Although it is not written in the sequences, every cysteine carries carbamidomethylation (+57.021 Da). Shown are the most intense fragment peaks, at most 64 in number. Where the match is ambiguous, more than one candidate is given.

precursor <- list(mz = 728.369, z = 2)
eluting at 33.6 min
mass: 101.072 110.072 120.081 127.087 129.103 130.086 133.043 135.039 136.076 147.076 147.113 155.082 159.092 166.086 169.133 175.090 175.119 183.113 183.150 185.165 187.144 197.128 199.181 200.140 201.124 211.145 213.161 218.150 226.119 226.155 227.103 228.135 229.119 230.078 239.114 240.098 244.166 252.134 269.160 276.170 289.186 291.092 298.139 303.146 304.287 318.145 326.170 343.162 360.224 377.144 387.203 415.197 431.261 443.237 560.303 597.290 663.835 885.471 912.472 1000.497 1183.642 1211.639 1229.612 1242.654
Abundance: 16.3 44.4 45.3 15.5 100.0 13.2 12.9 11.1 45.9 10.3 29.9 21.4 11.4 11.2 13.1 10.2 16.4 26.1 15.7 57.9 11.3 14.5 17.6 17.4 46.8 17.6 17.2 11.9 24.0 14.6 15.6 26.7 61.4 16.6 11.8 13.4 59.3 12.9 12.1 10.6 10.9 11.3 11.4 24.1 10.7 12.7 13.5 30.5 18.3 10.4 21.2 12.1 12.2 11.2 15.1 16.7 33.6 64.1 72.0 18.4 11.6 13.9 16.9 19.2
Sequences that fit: {"IDLNDPEVEAAAAK": "very strong, 99%"}
PTMs: none
Formula: C62H102N16O24
Calculated monoisotopic mass: 1454.7253 Da
Bond coverage: 9 of 13
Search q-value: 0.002
Termini: one end was not made by the enzyme
Residues whose order the peaks leave open: I1-D2, L3-N4, P6-V8
What each peak is: 129.103: y1-H2O; 130.086: y1-NH3; 147.113: y1; 200.140: y2-H2O; 201.124: a2; 218.150: y2; 229.119: b2; 289.186: y3; 326.170: int(PEV); 343.162: int(DLN); 360.224: y4; 431.261: y5; 443.237: y9++; 560.303: y6; 597.290: int(PEVEAA); 885.471: y9; 1000.497: y10

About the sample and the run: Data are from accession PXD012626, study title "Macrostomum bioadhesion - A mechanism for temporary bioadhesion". The biological material was derived from Macrostomum lignano. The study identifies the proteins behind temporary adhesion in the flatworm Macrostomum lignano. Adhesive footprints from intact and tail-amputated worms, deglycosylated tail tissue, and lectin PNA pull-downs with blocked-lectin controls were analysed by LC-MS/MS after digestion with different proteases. Sample conditions: strain: DV1. Digestion protease: trypsin. MS2 spectra: HCD, acquired on Q Exactive.